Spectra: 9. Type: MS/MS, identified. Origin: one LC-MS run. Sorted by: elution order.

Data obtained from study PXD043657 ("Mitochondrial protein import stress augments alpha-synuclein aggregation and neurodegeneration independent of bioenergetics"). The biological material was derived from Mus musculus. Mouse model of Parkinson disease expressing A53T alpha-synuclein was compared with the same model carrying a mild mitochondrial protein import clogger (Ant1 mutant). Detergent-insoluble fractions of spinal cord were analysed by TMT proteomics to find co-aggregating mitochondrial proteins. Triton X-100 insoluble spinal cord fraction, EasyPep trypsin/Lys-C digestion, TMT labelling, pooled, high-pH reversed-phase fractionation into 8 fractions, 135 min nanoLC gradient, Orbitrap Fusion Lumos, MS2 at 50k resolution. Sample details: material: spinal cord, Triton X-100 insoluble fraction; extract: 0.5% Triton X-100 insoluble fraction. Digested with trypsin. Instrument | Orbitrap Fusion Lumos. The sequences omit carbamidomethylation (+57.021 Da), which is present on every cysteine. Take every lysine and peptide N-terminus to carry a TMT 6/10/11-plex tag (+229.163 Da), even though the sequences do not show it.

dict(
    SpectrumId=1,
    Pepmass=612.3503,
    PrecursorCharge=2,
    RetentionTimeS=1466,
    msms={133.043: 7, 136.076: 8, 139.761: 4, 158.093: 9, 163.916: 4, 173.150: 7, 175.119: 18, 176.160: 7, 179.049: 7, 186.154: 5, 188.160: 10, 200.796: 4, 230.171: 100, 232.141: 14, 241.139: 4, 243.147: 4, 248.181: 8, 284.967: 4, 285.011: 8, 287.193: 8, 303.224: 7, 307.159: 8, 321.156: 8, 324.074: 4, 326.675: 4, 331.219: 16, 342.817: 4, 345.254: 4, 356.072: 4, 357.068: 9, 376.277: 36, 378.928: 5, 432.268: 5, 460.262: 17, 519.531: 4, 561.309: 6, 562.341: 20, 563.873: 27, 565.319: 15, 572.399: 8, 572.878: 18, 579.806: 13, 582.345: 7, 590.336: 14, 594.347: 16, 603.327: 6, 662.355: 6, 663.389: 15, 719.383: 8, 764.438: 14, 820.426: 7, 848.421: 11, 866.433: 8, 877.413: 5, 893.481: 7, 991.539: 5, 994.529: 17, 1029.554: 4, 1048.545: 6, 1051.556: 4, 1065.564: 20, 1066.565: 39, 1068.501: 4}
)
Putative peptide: TETTGEK, probability 99%
Assignments:
* 376.277 = y1
* 562.341 = y3
* 663.389 = y4
* 764.438 = y5
* 893.481 = y6
* 331.219 = b1
* 460.262 = b2
* 561.309 = b3
* 662.355 = b4
* 719.383 = b5
* 848.421 = b6
* 303.224 = a1
* 432.268 = a2
* 820.426 = a6
* 230.171 = tag ion

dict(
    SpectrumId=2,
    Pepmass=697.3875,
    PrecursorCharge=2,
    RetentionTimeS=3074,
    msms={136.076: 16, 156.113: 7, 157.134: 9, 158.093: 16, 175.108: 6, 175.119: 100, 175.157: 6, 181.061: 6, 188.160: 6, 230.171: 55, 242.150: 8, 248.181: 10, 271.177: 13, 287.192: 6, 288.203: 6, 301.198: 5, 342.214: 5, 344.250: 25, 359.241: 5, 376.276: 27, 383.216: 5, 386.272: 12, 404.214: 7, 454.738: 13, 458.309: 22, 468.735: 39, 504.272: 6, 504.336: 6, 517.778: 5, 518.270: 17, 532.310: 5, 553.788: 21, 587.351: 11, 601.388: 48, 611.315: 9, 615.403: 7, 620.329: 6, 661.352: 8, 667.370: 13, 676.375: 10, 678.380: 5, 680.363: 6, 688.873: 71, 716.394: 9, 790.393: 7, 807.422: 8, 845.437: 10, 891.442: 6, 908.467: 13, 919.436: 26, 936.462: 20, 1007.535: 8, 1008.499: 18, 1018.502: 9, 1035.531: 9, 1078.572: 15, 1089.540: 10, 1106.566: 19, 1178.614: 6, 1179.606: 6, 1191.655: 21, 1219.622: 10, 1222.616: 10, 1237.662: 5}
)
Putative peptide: RYEEEVALR, probability 99%
Assignments:
* 175.119 = y1
* 288.203 = y2
* 359.241 = y3
* 458.309 = y4
* 587.351 = y5
* 716.394 = y6
* 845.437 = y7
* 1008.499 = y8
* 386.272 = b1
* 678.380 = b3
* 807.422 = b4
* 404.214 = b4++
* 936.462 = b5
* 468.735 = b5++
* 1035.531 = b6
* 518.270 = b6++
* 1106.566 = b7
* 553.788 = b7++
* 158.093 = y1-NH3
* 271.177 = y2-NH3
* 342.214 = y3-NH3
* 532.310 = b2-NH3
* 661.352 = b3-NH3
* 790.393 = b4-NH3
* 919.436 = b5-NH3
* 1018.502 = b6-NH3
* 1089.540 = b7-NH3
* 908.467 = a5
* 1007.535 = a6
* 1078.572 = a7
* 688.873 = precursor-NH3++
* 136.076 = imm. Y
* 230.171 = tag ion

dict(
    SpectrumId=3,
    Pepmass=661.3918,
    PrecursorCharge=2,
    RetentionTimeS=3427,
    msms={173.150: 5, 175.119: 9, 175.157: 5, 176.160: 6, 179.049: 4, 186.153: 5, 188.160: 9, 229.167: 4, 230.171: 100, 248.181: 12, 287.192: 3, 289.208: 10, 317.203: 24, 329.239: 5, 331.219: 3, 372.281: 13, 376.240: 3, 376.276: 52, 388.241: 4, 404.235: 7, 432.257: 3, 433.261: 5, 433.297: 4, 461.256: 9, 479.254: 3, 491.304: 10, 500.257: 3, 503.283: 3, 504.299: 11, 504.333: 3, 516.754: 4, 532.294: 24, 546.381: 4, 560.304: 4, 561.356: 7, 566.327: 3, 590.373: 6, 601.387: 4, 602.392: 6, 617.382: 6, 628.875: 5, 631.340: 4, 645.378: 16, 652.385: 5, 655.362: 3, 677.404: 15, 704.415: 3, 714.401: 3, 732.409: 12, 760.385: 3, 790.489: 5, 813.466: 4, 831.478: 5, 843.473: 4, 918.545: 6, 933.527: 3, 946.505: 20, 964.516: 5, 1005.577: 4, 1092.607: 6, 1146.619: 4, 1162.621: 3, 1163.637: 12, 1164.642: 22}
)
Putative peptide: SSGALSVDK, probability 99%
Assignments:
* 376.276 = y1
* 491.304 = y2
* 590.373 = y3
* 677.404 = y4
* 790.489 = y5
* 918.545 = y7
* 1005.577 = y8
* 317.203 = b1
* 404.235 = b2
* 461.256 = b3
* 532.294 = b4
* 645.378 = b5
* 732.409 = b6
* 831.478 = b7
* 946.505 = b8
* 714.401 = b6-H2O
* 813.466 = b7-H2O
* 289.208 = a1
* 376.240 = a2
* 433.261 = a3
* 504.299 = a4
* 617.382 = a5
* 704.415 = a6
* 652.385 = precursor-H2O++
* 230.171 = tag ion

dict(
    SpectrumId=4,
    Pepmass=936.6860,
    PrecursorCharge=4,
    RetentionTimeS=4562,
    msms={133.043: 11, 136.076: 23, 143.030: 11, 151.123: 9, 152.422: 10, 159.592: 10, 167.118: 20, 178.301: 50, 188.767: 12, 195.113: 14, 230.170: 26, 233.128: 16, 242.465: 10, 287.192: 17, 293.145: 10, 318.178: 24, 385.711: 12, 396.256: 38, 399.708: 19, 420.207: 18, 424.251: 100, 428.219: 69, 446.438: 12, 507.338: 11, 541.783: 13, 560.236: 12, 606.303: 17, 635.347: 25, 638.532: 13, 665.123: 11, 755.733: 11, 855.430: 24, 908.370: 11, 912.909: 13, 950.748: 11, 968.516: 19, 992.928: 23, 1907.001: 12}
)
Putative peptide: GHPNYGLNEEQPPPPPYSDQACGEEQPVRHD, probability 90%
Assignments:
* 992.928 = y17++
* 287.192 = b1
* 424.251 = b2
* 635.347 = b4
* 318.178 = b4++
* 399.708 = b5++
* 855.430 = b6
* 428.219 = b6++
* 968.516 = b7
* 541.783 = b8++
* 606.303 = b9++
* 396.256 = a2
* 167.118 = int. PP-CO
* 195.113 = int. PP
* 560.236 = int. PPYSD
* 133.043 = imm. C(cam)
* 136.076 = imm. Y
* 230.170 = tag ion

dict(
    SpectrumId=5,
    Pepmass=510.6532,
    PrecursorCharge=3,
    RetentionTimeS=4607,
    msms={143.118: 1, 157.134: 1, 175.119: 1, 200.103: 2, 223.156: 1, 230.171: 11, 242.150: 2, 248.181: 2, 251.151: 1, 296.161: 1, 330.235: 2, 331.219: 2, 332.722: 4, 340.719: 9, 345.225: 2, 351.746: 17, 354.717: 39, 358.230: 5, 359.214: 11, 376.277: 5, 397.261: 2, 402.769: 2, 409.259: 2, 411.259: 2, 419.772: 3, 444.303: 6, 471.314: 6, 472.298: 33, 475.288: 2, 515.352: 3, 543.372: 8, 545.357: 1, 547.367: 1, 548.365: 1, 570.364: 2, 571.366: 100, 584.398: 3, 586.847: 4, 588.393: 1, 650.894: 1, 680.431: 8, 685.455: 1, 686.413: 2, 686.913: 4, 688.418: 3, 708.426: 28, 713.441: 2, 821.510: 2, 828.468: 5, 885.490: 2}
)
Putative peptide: QLLEDGIRK, probability 90%
Assignments:
* 376.277 = y1
* 351.746 = y4++
* 409.259 = y5++
* 358.230 = b1
* 471.314 = b2
* 584.398 = b3
* 713.441 = b4
* 828.468 = b5
* 885.490 = b6
* 515.352 = y2-NH3
* 685.455 = y4-NH3
* 330.235 = a1
* 230.171 = tag ion

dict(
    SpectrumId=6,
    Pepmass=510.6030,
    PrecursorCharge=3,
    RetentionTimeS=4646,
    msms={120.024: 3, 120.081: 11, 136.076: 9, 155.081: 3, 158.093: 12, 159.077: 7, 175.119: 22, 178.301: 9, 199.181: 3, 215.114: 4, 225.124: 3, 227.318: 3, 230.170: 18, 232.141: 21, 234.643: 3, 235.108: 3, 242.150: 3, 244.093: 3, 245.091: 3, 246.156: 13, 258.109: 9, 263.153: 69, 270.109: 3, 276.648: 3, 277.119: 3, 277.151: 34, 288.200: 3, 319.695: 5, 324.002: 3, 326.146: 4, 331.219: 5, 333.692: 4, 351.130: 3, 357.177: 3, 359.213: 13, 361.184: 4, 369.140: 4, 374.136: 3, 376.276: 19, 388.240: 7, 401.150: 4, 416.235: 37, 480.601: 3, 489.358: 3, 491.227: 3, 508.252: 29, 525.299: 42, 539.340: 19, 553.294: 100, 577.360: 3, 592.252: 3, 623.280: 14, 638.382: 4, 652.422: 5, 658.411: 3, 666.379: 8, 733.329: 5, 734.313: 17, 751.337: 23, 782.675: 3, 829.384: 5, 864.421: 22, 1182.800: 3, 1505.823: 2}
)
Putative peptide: EGHILQDFEGR, probability 99%
Assignments:
* 175.119 = y1
* 232.141 = y2
* 361.184 = y3
* 508.252 = y4
* 623.280 = y5
* 751.337 = y6
* 864.421 = y7
* 359.213 = b1
* 416.235 = b2
* 553.294 = b3
* 277.151 = b3++
* 666.379 = b4
* 333.692 = b4++
* 158.093 = y1-NH3
* 215.114 = y2-NH3
* 491.227 = y4-NH3
* 733.329 = y6-H2O
* 734.313 = y6-NH3
* 331.219 = a1
* 388.240 = a2
* 525.299 = a3
* 638.382 = a4
* 242.150 = int. LQ
* 244.093 = int. QD
* 277.119 = int. FE
* 357.177 = int. LQD
* 120.081 = imm. F
* 230.170 = tag ion

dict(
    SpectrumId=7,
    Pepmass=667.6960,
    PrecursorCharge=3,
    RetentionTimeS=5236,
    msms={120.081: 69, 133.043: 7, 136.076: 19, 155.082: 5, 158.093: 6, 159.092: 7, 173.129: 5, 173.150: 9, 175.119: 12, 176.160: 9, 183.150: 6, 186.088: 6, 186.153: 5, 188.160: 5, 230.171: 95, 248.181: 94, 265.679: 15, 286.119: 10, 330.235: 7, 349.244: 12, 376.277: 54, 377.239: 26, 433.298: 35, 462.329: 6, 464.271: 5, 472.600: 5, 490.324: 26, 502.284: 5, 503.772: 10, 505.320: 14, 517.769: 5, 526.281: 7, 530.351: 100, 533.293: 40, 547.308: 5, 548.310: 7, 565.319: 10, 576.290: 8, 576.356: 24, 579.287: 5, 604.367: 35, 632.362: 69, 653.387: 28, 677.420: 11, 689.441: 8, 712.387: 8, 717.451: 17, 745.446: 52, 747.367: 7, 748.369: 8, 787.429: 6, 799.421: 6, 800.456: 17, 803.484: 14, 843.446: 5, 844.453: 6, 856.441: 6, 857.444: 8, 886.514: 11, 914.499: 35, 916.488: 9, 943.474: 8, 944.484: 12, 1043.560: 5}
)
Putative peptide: FIYFNHM[Oxidation]NLAEK, probability 99%
Assignments:
* 376.277 = y1
* 505.320 = y2
* 576.356 = y3
* 689.441 = y4
* 803.484 = y5
* 377.239 = b1
* 490.324 = b2
* 653.387 = b3
* 800.456 = b4
* 914.499 = b5
* 526.281 = b6++
* 517.769 = b6-NH3++
* 349.244 = a1
* 462.329 = a2
* 120.081 = imm. F
* 136.076 = imm. Y
* 230.171 = tag ion
Likely interfering peptide: FSTFSGSITGPLYTHR (3+), giving y1 175.119, b2 464.271, b3 565.319, y4 576.290, b4 712.387, b5 799.421, y7 843.446, b6 856.441, b7 943.474

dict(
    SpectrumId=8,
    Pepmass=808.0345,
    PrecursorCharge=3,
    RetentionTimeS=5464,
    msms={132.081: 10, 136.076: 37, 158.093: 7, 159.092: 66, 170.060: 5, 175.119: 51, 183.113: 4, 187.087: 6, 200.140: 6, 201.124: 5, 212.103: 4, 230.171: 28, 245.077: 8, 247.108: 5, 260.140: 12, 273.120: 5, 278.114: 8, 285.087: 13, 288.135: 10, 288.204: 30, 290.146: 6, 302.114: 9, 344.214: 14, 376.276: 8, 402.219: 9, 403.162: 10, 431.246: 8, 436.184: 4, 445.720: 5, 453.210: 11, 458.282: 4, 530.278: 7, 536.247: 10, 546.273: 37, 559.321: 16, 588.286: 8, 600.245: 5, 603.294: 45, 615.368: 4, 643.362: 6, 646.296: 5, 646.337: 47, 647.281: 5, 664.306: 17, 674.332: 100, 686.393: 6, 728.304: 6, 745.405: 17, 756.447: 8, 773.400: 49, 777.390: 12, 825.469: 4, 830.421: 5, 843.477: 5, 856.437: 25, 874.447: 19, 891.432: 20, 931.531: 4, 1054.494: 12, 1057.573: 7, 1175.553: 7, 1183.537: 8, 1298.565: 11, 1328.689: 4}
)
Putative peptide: NSDGAVTWDEYNIQM[Oxidation]YDR, probability 99%
Assignments:
* 175.119 = y1
* 290.146 = y2
* 453.210 = y3
* 600.245 = y4
* 728.304 = y5
* 344.214 = b1
* 431.246 = b2
* 546.273 = b3
* 603.294 = b4
* 674.332 = b5
* 773.400 = b6
* 874.447 = b7
* 1175.553 = b9
* 158.093 = y1-NH3
* 273.120 = y2-NH3
* 436.184 = y3-NH3
* 536.247 = y4-CH4SO
* 664.306 = y5-CH4SO
* 777.390 = y6-CH4SO
* 891.432 = y7-CH4SO
* 1054.494 = y8-CH4SO
* 1183.537 = y9-CH4SO
* 1298.565 = y10-CH4SO
* 856.437 = b7-H2O
* 646.337 = a5
* 745.405 = a6
* 183.113 = int. VT-H2O
* 201.124 = int. VT
* 245.077 = int. DE
* 260.140 = int. TW-CO
* 278.114 = int. YN
* 288.135 = int. TW
* 302.114 = int. WD
* 403.162 = int. TWD
* 136.076 = imm. Y
* 159.092 = imm. W
* 230.171 = tag ion

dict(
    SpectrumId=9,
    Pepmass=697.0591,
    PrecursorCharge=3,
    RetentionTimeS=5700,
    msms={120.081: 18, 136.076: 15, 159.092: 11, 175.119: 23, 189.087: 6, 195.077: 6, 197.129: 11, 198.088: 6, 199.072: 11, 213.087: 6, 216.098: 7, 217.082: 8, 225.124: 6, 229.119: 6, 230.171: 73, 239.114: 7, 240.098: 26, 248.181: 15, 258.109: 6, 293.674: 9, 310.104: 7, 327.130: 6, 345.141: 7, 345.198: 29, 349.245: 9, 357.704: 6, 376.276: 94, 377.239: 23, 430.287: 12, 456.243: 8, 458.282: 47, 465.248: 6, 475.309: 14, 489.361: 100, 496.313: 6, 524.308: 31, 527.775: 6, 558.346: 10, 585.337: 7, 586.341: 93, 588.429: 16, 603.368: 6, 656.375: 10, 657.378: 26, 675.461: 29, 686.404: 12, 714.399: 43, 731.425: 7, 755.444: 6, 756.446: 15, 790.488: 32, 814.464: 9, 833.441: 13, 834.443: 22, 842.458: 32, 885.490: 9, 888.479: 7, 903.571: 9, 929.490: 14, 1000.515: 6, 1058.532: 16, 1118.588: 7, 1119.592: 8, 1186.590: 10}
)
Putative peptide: DLQQQSEQLDSVLK, probability 99%
Assignments:
* 376.276 = y1
* 489.361 = y2
* 588.429 = y3
* 675.461 = y4
* 790.488 = y5
* 903.571 = y6
* 345.198 = b1
* 458.282 = b2
* 586.341 = b3
* 714.399 = b4
* 842.458 = b5
* 929.490 = b6
* 1058.532 = b7
* 1186.590 = b8
* 430.287 = a2
* 558.346 = a3
* 686.404 = a4
* 814.464 = a5
* 189.087 = int. SE-CO
* 198.088 = int. QS-H2O
* 199.072 = int. SE-H2O
* 216.098 = int. QS
* 217.082 = int. SE
* 229.119 = int. LD
* 240.098 = int. EQ-H2O
* 258.109 = int. EQ
* 327.130 = int. QSE-H2O
* 345.141 = int. QSE
* 230.171 = tag ion